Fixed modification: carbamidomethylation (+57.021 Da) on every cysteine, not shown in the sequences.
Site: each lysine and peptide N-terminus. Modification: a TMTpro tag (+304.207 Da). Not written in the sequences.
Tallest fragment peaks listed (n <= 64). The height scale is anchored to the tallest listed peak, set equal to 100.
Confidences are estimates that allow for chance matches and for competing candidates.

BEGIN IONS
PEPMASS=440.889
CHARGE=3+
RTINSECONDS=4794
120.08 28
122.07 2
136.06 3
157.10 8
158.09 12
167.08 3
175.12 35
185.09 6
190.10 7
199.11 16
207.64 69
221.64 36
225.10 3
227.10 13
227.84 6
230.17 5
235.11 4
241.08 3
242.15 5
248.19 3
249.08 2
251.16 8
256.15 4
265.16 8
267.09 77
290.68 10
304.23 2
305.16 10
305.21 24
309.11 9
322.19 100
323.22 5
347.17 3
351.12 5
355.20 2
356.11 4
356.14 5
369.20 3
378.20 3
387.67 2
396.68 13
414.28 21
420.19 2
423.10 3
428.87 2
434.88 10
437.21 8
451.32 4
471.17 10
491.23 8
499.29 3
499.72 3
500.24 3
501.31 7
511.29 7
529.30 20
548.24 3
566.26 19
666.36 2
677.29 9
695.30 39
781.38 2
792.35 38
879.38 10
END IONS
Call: HSPEEDFR - 99%
Chemical formula: C51[13C]7H86N14[15N]2O19
Calculated mass: 1319.6431 Da
Explained intensity: 68%
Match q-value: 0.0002
Source protein: RNA-binding protein 12B (RBM12B, Q8IXT5)
Taxon: Homo sapiens
Fragment assignments: 120.08 [immonium F], 157.10 [SP-CO internal], 158.09 [y1-NH3], 167.08 [SP-H2O internal], 175.12 [y1], 185.09 [SP internal], 199.11 [PE-CO internal], 221.64 [b1^2], 227.10 [PE internal], 256.15 [b2-H2O^2], 265.16 [b2^2], 305.16 [y2-NH3], 305.21 [whole tag], 322.19 [y2], 356.14 [PEE internal], 369.20 [b4-H2O^2], 378.20 [b4^2], 387.67 [y6-H2O^2], 396.68 [y6^2], 414.28 [a1], 420.19 [y3-NH3], 434.88 [parent-H2O^3], 437.21 [y3], 471.17 [PEED internal], 491.23 [b6-H2O^2], 500.24 [b6^2], 501.31 [a2], 511.29 [b2-H2O], 529.30 [b2], 548.24 [y4-H2O], 566.26 [y4], 677.29 [y5-H2O], 695.30 [y5], 792.35 [y6], 879.38 [y7]

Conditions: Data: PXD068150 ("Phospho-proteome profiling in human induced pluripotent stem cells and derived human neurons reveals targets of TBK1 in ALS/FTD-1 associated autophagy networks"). Taxonomy: Homo sapiens. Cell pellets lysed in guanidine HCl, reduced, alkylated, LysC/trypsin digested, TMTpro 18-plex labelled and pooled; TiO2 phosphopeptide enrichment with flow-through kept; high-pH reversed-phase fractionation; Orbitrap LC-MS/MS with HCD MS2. Sample conditions: method: TMTpro 18-plex, Orbitrap HCD MS2. Digestion was done with trypsin. MS/MS fragmentation: HCD.